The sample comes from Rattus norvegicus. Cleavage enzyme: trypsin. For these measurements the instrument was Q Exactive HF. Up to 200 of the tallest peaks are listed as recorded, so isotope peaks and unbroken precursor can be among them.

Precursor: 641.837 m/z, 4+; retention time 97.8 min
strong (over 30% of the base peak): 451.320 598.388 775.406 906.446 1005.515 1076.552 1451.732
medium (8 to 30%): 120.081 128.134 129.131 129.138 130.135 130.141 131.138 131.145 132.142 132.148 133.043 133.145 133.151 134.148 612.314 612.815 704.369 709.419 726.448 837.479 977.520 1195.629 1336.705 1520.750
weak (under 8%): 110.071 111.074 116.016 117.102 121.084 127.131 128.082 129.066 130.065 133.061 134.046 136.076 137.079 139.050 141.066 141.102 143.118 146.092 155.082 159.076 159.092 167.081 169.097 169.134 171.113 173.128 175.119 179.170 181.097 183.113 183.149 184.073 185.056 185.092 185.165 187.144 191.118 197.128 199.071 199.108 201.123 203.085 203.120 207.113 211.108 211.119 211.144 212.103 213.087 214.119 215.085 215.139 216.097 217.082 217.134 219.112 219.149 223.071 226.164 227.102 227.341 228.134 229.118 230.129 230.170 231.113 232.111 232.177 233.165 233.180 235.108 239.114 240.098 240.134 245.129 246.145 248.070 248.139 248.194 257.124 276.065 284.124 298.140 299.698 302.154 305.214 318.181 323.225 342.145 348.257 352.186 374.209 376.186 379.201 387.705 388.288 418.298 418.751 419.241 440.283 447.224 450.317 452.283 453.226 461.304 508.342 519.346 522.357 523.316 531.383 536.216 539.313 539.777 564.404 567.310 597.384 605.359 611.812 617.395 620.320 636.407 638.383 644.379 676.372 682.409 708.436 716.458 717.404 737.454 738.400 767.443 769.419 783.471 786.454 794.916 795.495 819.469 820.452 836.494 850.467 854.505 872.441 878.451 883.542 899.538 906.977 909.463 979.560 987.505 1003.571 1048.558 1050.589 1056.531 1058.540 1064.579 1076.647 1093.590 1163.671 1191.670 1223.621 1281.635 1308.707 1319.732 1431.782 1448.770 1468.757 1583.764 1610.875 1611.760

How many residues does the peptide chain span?
16 residues long.

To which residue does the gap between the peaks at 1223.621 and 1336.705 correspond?
Gap of 113.084 observed, consistent with residue mass 113.084 for leucine or isoleucine (L/I).

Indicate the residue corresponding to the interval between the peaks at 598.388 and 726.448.
Subtraction gives 128.060, which matches the residue mass of glutamine (Q) (128.059).

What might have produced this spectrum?
* (+304.21)-FDHAMVAFLDC(+57.02)VQQFK(+304.21) 99%

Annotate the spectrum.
[(110.07, "imm H"), (111.07, "imm H iso1"), (120.08, "imm F"), (121.08, "imm F iso1"), (127.13, "tag reporter"), (128.13, "tag reporter"), (129.13, "tag reporter"), (129.14, "tag reporter"), (130.14, "tag reporter"), (130.14, "tag reporter"), (131.14, "tag reporter"), (131.15, "tag reporter"), (132.14, "tag reporter"), (132.15, "tag reporter"), (133.04, "imm C(cam)"), (133.15, "tag reporter"), (133.15, "tag reporter"), (134.15, "tag reporter"), (143.12, "internal VA-CO"), (171.11, "internal VA"), (191.12, "internal AF-CO"), (201.12, "internal LD-CO"), (203.09, "internal AM"), (219.11, "internal AF"), (226.16, "y1++"), (228.13, "internal VQ"), (229.12, "internal LD"), (248.07, "internal DC(+57.02)-CO"), (257.12, "internal QQ"), (276.07, "internal DC(+57.02)"), (299.70, "y2++"), (302.15, "internal AMV"), (305.21, "intact tag"), (318.18, "internal VAF"), (376.19, "internal FLD"), (379.20, "b4-H2O++"), (419.24, "y4-NH3++"), (447.22, "internal AFLD"), (451.32, "y1"), (452.28, "b1"), (536.22, "internal FLDC(+57.02)"), (539.31, "a2"), (567.31, "b2"), (598.39, "y2"), (612.31, "b8++"), (612.82, "b8++ iso1"), (676.37, "a3"), (704.37, "b3"), (708.44, "y3-H2O"), (709.42, "y3-NH3"), (726.45, "y3"), (775.41, "b4"), (836.49, "y4-H2O"), (837.48, "y4-NH3"), (854.51, "y4"), (878.45, "a5"), (906.45, "b5"), (977.52, "a6"), (987.51, "b6-H2O"), (1005.52, "b6"), (1048.56, "a7"), (1058.54, "b7-H2O"), (1076.55, "b7"), (1195.63, "a8"), (1223.62, "b8"), (1308.71, "a9"), (1336.71, "b9"), (1451.73, "b10"), (1583.76, "a11"), (1611.76, "b11")]

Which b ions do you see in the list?
b1, b2, b3, b4, b5, b6, b7, b8, b9, b10 and b11.

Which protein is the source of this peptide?
Beclin-1 (Becn1, Q91XJ1), residues 363 to 378.

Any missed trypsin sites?
The peptide contains none.